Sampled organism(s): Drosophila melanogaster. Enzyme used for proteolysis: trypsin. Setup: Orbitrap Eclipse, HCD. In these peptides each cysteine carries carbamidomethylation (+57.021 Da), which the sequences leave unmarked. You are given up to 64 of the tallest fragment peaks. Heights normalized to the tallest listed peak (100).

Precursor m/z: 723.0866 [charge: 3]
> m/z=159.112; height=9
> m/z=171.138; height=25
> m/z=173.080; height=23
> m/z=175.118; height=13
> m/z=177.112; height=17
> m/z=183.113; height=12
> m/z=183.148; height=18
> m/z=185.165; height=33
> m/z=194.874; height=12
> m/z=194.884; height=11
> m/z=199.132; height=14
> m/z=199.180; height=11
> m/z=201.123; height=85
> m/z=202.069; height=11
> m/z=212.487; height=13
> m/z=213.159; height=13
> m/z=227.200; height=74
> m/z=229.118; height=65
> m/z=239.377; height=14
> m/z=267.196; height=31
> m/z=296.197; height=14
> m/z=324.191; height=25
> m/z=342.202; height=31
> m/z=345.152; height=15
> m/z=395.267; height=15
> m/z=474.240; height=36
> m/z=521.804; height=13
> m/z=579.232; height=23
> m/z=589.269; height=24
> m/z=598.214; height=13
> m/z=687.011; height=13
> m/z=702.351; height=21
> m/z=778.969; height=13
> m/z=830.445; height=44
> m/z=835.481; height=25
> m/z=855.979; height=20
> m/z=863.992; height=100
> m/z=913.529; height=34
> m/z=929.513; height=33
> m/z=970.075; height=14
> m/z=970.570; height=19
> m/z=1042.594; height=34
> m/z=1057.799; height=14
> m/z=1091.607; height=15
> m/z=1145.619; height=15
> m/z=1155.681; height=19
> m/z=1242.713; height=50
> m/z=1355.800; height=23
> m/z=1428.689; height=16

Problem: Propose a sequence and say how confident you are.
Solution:
1) EVLVGNSIISLLVKLDGGGQR (0.99)

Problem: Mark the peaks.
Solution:
- y1+, 175.118
- y5+, 474.240
- y6+, 589.269
- y7+, 702.351
- y8+, 830.445
- y9+, 929.513
- y10+, 1042.594
- y10++, 521.804
- y11+, 1155.681
- y12+, 1242.713
- y13+, 1355.800
- y16++, 835.481
- y17++, 863.992
- y18++, 913.529
- y19++, 970.075
- b2+, 229.118
- b3+, 342.202
- b3-H2O+, 324.191
- a2+, 201.123
- int(VL-CO), 185.165
- int(VL), 213.159
- y19++ iso1, 970.570

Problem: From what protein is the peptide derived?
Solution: DNA mismatch repair protein spellchecker 1 (spel1, P43248), residues 140 to 160 (not unique: other genes encoding it, 1).